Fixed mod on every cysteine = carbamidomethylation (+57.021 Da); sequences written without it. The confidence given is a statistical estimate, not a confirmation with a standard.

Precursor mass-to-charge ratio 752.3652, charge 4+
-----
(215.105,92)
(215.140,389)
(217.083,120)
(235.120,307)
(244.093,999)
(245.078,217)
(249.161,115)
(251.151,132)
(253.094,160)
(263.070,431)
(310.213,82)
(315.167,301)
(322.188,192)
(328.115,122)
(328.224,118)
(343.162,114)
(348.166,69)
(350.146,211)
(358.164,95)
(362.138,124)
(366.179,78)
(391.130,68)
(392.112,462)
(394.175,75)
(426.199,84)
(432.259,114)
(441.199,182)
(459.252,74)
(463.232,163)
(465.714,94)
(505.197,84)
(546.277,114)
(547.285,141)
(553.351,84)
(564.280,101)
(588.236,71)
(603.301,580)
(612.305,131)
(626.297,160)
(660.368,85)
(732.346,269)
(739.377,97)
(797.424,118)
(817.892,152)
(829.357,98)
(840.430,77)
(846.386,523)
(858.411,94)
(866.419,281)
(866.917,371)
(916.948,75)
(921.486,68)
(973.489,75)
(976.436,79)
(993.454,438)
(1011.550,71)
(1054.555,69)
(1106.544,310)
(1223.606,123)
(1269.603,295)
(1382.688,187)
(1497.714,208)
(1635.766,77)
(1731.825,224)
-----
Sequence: GADVM[Oxidation]DEITILTPHDLYLFNEGSHFR
Estimated probability: 99%
Modifications: oxidation on M5; Elemental formula: C134H200N34O43S; Calculated monoisotopic mass: 3005.4229 Da; Explained intensity: 81%; Bond coverage: 17 of 25; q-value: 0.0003; Source protein: 1,4-alpha-glucan branching enzyme GlgB (glgB, A0A0K2GH17); Observed mass: 3005.432 Da
Fragment assignments: 322.188 is y2; 459.252 is y3; 546.277 is y4; 603.301 is y5; 732.346 is y6; 846.386 is y7; 993.454 is y8; 1106.544 is y9; 1269.603 is y10; 1382.688 is y11; 1497.714 is y12; 817.892 is y13++; 1731.825 is y14; 866.419 is y14++; 916.948 is y15++; 973.489 is y16++; 244.093 is b3; 343.162 is b4; 358.164 is y6-NH3++; 829.357 is y7-NH3; 976.436 is y8-NH3; 626.297 is y10-H2O++; 426.199 is b5-CH4SO; 315.167 is a4; 215.105 is internal DV; 215.140 is internal IT; 217.083 is internal DE-CO; 235.120 is internal PH; 245.078 is internal DE; 253.094 is internal HD; 263.070 is internal M[Oxidation]D; 310.213 is internal ITI-H2O; 328.224 is internal ITI; 350.146 is internal PHD; 362.138 is internal DVM[Oxidation]; 366.179 is internal HDL; 392.112 is internal M[Oxidation]DE; 463.232 is internal PHDL; 505.197 is internal M[Oxidation]DEI; 739.377 is internal PHDLYL; 866.917 is y14++ isotope

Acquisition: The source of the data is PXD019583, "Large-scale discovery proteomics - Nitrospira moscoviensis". The sample derives from Nitrospira moscoviensis. Recorded for this sample: strain: M-1; genome: NZ_CP011801.1; material: cells; medium: NOB mineral salts medium with nitrite; setting: membrane bioreactor, steady state; extract: membrane protein fraction (DDM solubilised). Peptides were generated by digestion with trypsin. The mass spectrometer was Q Exactive.